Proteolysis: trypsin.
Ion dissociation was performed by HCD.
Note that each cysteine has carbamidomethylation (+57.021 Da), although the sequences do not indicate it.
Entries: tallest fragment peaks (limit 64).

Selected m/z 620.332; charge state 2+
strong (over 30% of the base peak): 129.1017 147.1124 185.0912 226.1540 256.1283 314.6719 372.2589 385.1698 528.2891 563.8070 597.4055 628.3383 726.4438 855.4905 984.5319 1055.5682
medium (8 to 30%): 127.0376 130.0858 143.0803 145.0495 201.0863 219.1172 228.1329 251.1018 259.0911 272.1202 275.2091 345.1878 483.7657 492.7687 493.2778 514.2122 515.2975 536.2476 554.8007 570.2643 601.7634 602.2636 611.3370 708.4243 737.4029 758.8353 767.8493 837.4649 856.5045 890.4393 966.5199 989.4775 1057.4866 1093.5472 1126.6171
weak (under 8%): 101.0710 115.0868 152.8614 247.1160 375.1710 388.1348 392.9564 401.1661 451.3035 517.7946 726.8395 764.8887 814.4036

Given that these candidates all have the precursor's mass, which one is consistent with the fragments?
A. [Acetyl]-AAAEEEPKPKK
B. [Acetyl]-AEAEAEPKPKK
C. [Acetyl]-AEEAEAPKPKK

A, which is [Acetyl]-AAAEEEPKPKK.

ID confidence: 0.99
Annotated peaks: 115.09 int AA-CO, 129.10 y1-H2O, 130.09 y1-NH3, 143.08 int AA, 147.11 y1, 185.09 b2, 201.09 int AE, 226.15 int PK, 228.13 a3, 256.13 b3, 259.09 int EE, 275.21 y2, 372.26 y3, 385.17 b4, 388.13 int EEE, 401.17 int AAEE, 451.30 int PKPK, 483.77 y8-H2O^2+, 492.77 y8^2+, 514.21 b5, 528.29 y9^2+, 554.80 y10-H2O^2+, 563.81 y10^2+, 597.41 y5, 726.44 y6, 855.49 y7, 966.52 y8-H2O, 984.53 y8, 1055.57 y9, 1093.55 b10